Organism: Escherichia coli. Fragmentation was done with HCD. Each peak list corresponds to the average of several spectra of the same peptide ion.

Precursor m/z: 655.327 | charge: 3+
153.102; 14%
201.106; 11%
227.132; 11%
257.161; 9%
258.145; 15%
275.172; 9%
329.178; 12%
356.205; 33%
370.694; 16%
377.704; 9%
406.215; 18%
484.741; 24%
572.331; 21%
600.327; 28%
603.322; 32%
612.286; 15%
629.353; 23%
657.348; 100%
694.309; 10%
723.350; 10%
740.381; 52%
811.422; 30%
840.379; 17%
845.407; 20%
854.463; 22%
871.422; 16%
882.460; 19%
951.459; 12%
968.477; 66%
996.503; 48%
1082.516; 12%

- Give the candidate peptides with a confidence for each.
  RAGAPFGPGANPMHGRDQK
Confidence: 99%

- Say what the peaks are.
  275.17 -> y(2), 603.32 -> y(5), 740.38 -> y(6), 370.69 -> y(6) 2+, 871.42 -> y(7), 968.48 -> y(8), 484.74 -> y(8) 2+, 1082.52 -> y(9), 356.21 -> b(4), 227.13 -> b(5) 2+, 600.33 -> b(6), 657.35 -> b(7), 329.18 -> b(7) 2+, 377.70 -> b(8) 2+, 811.42 -> b(9), 406.22 -> b(9) 2+, 882.46 -> b(10), 996.50 -> b(11), 845.41 -> b(17) 2+, 257.16 -> y(2)-H2O, 258.15 -> y(2)-NH3, 723.35 -> y(6)-NH3, 572.33 -> a(6), 629.35 -> a(7), 854.46 -> a(10), 694.31 -> PMHGRD internal